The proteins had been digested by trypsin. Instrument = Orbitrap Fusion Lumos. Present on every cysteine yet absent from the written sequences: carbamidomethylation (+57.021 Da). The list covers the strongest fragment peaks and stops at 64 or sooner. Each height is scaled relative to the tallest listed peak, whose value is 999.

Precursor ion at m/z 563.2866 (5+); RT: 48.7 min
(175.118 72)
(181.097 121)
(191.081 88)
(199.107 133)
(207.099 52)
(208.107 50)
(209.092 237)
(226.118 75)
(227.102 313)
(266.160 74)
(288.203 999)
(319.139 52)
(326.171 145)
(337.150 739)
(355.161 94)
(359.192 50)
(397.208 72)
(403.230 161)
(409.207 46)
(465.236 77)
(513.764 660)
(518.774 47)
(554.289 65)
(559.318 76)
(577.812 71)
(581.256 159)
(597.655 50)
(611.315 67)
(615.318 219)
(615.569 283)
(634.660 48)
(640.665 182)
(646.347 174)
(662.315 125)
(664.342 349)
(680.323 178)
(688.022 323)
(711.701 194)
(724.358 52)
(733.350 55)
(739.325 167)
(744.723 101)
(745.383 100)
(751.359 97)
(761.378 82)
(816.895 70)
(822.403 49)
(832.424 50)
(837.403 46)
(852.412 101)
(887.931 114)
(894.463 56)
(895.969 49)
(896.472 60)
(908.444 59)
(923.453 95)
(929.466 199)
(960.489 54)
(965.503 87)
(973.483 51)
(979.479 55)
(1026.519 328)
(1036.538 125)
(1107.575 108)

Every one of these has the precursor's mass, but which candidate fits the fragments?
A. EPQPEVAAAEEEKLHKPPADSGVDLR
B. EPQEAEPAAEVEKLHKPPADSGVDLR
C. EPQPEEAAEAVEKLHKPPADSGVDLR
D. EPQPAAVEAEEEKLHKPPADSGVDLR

A
Ion types: b and y; matched: 25 for A, 14 for B, 16 for C and 20 for D.

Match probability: 0.99
Fragment matches:
175.118: y1
288.203: y2
403.230: y3
559.318: y5
646.347: y6
761.378: y7
929.466: y9
465.236: y9++
1026.519: y10
513.764: y10++
577.812: y11++
895.969: y16++
597.655: y16+++
960.489: y17++
640.665: y17+++
664.342: y18+++
688.022: y19+++
711.701: y20+++
744.723: y21+++
227.102: b2
355.161: b3
581.256: b5
680.323: b6
751.359: b7
822.403: b8
1107.575: y21-H2O++
209.092: b2-H2O
337.150: b3-H2O
662.315: b6-H2O
733.350: b7-H2O
199.107: a2
226.118: internal PQ
266.160: internal HK
326.171: internal PEV
397.208: internal PEVA
896.472: y16++ 13C